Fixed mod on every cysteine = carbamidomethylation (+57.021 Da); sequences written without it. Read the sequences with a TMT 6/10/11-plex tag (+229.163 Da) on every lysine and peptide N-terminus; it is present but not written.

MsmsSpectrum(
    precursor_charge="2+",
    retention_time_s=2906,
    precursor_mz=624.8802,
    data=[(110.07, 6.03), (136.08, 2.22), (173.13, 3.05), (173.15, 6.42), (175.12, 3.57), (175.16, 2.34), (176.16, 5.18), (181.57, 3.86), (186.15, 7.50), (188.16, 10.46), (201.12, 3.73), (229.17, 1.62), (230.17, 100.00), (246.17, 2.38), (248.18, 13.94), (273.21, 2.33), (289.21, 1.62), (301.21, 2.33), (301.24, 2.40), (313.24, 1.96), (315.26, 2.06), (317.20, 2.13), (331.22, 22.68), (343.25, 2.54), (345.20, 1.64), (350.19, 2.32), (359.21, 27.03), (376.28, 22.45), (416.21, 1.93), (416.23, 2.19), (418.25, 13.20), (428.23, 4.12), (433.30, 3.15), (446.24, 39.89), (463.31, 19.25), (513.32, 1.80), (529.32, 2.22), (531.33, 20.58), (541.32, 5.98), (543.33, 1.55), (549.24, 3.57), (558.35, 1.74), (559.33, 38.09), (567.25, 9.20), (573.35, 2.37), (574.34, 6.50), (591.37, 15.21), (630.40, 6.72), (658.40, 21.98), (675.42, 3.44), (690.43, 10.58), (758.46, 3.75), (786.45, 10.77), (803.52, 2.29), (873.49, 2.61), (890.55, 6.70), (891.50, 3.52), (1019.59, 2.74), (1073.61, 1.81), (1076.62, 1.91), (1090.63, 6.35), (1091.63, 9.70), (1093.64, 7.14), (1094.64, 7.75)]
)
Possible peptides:
* ESLVQSK (0.99)
Modified residues: only the fixed ones; Formula: C49[13C]8H99N11[15N]2O17; Theoretical neutral mass: 1247.7491 Da; Precursor mass error: -2.6 ppm; Bond coverage: 6 of 6; From protein: Protein FAM210B, mitochondrial (Fam210b, Q9D8B6); Position in protein: 134-140; Protein's organism: Mus musculus; Observed mass: 1247.746 Da
Ions assigned:
376.28  y(1)
463.31  y(2)
591.37  y(3)
690.43  y(4)
803.52  y(5)
890.55  y(6)
359.21  b(1)
446.24  b(2)
559.33  b(3)
658.40  b(4)
786.45  b(5)
873.49  b(6)
573.35  y(3)-H2O
574.34  y(3)-NH3
428.23  b(2)-H2O
541.32  b(3)-H2O
331.22  a(1)
418.25  a(2)
531.33  a(3)
630.40  a(4)
758.46  a(5)
173.13  int SL-CO
201.12  int SL
230.17  cleaved tag

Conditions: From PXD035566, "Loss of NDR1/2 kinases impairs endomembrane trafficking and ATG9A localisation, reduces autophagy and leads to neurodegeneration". Species sampled: Mus musculus. Recorded for this sample: strain: C57BL/6J background; material: hippocampus; time: postnatal day 20; extract: total proteome (phospho-enrichment flow-through), high-pH reversed-phase fraction; tmt mix: 5 control and 5 Ndr1/2 double knockout hippocampi; fraction: high-pH fraction 4. The digesting enzyme was trypsin. How were the spectra acquired? On Orbitrap Eclipse, using HCD.